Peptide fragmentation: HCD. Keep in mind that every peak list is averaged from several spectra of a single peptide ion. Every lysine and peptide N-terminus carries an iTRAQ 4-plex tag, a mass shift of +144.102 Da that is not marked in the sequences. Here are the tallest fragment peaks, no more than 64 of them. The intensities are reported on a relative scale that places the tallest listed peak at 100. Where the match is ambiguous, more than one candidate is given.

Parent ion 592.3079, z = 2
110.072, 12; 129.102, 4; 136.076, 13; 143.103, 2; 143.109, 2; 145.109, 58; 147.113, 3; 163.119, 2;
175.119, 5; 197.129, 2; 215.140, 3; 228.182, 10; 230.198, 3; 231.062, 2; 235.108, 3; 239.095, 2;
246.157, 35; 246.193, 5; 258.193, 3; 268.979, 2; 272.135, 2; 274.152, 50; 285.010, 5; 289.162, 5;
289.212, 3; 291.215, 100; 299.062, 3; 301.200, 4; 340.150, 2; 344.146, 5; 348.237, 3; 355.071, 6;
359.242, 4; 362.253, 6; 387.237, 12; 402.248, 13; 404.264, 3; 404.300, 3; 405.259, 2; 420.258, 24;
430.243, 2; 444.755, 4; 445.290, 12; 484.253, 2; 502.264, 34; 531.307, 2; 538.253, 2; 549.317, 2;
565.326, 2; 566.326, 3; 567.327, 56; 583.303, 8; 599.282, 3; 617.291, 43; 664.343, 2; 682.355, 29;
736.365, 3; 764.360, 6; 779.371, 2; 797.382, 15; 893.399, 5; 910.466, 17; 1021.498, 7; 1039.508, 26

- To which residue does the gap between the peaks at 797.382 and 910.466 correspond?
  Difference 113.084, in line with leucine or isoleucine (L/I) (residue mass 113.084).

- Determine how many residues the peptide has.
  Length: 7 residues.

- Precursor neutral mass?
  The calculation (m/z − 1.00728) × 2 returns 1182.601 Da.

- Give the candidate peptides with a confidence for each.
  ELDDFEK
Assignment confidence: 99%

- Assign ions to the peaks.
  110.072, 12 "unassigned"; 129.102, 4 "unassigned"; 136.076, 13 "unassigned"; 143.103, 2 "unassigned"; 143.109, 2 "unassigned"; 145.109, 58 "tag ion"; 147.113, 3 "unassigned"; 163.119, 2 "unassigned";
175.119, 5 "unassigned"; 197.129, 2 "unassigned"; 215.140, 3 "unassigned"; 228.182, 10 "unassigned"; 230.198, 3 "unassigned"; 231.062, 2 "internal DD"; 235.108, 3 "unassigned"; 239.095, 2 "unassigned";
246.157, 35 "a1"; 246.193, 5 "unassigned"; 258.193, 3 "unassigned"; 268.979, 2 "unassigned"; 272.135, 2 "unassigned"; 274.152, 50 "b1"; 285.010, 5 "unassigned"; 289.162, 5 "unassigned";
289.212, 3 "unassigned"; 291.215, 100 "y1"; 299.062, 3 "unassigned"; 301.200, 4 "unassigned"; 340.150, 2 "unassigned"; 344.146, 5 "internal LDD"; 348.237, 3 "unassigned"; 355.071, 6 "unassigned";
359.242, 4 "a2"; 362.253, 6 "unassigned"; 387.237, 12 "b2"; 402.248, 13 "y2-H2O"; 404.264, 3 "unassigned"; 404.300, 3 "unassigned"; 405.259, 2 "unassigned"; 420.258, 24 "y2";
430.243, 2 "unassigned"; 444.755, 4 "unassigned"; 445.290, 12 "unassigned"; 484.253, 2 "b3-H2O"; 502.264, 34 "b3"; 531.307, 2 "unassigned"; 538.253, 2 "unassigned"; 549.317, 2 "y3-H2O";
565.326, 2 "unassigned"; 566.326, 3 "unassigned"; 567.327, 56 "y3"; 583.303, 8 "prec-H2O^2+"; 599.282, 3 "b4-H2O"; 617.291, 43 "b4"; 664.343, 2 "y4-H2O"; 682.355, 29 "y4";
736.365, 3 "a5"; 764.360, 6 "b5"; 779.371, 2 "y5-H2O"; 797.382, 15 "y5"; 893.399, 5 "b6"; 910.466, 17 "y6"; 1021.498, 7 "unassigned"; 1039.508, 26 "unassigned"

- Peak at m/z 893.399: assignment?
  m/z 893.399 is identified as b6, representing the first 6 residues (ELDDFE), charge 1+.

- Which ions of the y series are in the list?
  y1, y2, y3, y4, y5 and y6.

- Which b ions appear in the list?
  b1, b2, b3, b4, b5 and b6.